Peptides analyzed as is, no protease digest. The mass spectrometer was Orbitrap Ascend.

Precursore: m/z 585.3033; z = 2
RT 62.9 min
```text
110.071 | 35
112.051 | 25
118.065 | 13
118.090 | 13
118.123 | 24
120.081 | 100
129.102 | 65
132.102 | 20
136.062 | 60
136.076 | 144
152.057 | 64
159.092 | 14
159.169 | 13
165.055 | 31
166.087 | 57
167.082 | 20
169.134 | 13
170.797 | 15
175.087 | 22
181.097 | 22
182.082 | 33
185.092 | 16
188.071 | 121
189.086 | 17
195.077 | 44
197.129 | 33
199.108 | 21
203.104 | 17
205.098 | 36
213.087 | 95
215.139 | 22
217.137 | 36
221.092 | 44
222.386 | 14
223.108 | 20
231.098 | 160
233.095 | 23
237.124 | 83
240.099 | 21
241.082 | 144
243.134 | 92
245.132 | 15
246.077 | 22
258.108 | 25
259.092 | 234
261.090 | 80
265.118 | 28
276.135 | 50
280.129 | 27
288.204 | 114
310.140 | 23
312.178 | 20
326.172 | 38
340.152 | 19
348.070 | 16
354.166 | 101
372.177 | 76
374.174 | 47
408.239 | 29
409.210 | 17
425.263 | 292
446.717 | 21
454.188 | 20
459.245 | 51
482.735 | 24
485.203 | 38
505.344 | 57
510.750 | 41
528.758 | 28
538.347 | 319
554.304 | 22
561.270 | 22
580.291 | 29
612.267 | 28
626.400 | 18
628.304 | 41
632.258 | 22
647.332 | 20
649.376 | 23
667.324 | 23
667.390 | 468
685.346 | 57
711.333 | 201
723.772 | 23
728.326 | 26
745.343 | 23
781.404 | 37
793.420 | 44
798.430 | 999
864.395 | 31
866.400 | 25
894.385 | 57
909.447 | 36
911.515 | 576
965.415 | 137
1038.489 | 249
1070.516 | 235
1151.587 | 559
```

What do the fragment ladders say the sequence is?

The precursor at m/z 585.3033 with charge 2+ has a neutral mass of 1168.592 Da.

y series read C-terminus first; origin at water plus a proton (19.018):
y1 132.102: +113.084 = L/I
y2 288.204: +156.102 = R
y3 425.263: +137.059 = H
y4 538.347: +113.084 = L/I
y5 667.390: +129.043 = E
y6 798.430: +131.040 = M
y7 911.515: +113.085 = L/I
Last y ion to MH+: 258.08 = possibly E + E

Reading the b ions from the N-terminus, with a proton (1.007) as the start:
b2 259.092: +258.085 = possibly E + E
b3 372.177: +113.085 = L/I
b5 632.258: +260.081 = a gap that could be E + M
b6 745.343: +113.085 = L/I
Gap between the last b ion and the whole peptide (MH+, less water): 406.25 = unidentified residues

Reading, N- to C-terminus: {258.085}LMELHRL (unresolved stretches are given as masses). L is written for L/I.

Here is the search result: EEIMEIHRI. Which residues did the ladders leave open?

EE accounts for the 258.085 gap (calc. 258.085).
Total: 1168.591 Da calculated, 1168.592 Da from the precursor.

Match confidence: secure
Peaks accounted for: 132.10 (y1) | 288.20 (y2) | 425.26 (y3) | 538.35 (y4) | 667.39 (y5) | 798.43 (y6) | 911.52 (y7) | 259.09 (b2) | 372.18 (b3) | 632.26 (b5) | 745.34 (b6) | 408.24 (y3-17) | 649.38 (y5-18) | 781.40 (y6-17) | 241.08 (b2-18) | 354.17 (b3-18) | 485.20 (b4-18) | 864.40 (b7-18) | 510.75 (b8-18^2) | 231.10 (a2) | 215.14 (internal EI-28) | 217.14 (internal IM-28) | 233.10 (internal ME-28) | 243.13 (internal EI) | 245.13 (internal IM) | 261.09 (internal ME) | 374.17 (internal EIM) | 110.07 (immonium H)